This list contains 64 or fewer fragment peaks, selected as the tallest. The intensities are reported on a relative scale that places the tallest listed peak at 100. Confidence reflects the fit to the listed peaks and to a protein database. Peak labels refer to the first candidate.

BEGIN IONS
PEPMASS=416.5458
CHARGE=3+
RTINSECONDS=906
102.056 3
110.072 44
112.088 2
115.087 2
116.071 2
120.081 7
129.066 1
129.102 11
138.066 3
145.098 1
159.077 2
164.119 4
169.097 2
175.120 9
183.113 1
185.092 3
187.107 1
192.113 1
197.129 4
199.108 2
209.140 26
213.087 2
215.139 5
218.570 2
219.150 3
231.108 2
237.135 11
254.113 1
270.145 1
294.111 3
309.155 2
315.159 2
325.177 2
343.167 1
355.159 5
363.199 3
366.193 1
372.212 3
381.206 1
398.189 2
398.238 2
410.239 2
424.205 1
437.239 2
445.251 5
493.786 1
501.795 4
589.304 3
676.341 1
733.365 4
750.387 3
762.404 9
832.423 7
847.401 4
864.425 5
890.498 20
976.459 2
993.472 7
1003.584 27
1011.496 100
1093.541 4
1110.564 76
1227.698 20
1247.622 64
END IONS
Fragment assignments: [(110.07, "imm(H)"), (112.09, "imm(R-NH3)"), (120.08, "imm(F)"), (175.12, "y1"), (209.14, "a2"), (237.14, "b2"), (363.20, "y3"), (366.19, "b3-H2O"), (424.21, "y8-NH3 2+"), (589.30, "y5-NH3"), (676.34, "y6-NH3"), (733.37, "y7-NH3"), (750.39, "y7"), (847.40, "y8-NH3"), (864.43, "y8"), (1011.50, "y9"), (1093.54, "y10-NH3"), (1110.56, "y10"), (1247.62, "precursor")]
Ranking:
#1 HVFNGSSRSTR | 99%
Mods: none
Protein's organism: Homo sapiens
Measured neutral mass: 1246.616 Da
Order taken from the database: G5-R8, S9-T10

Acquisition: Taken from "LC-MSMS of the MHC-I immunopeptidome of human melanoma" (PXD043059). In terms of species, the sample is from Homo sapiens. These peptides were analyzed without prior protease digestion. Instrument of acquisition: orbitrap.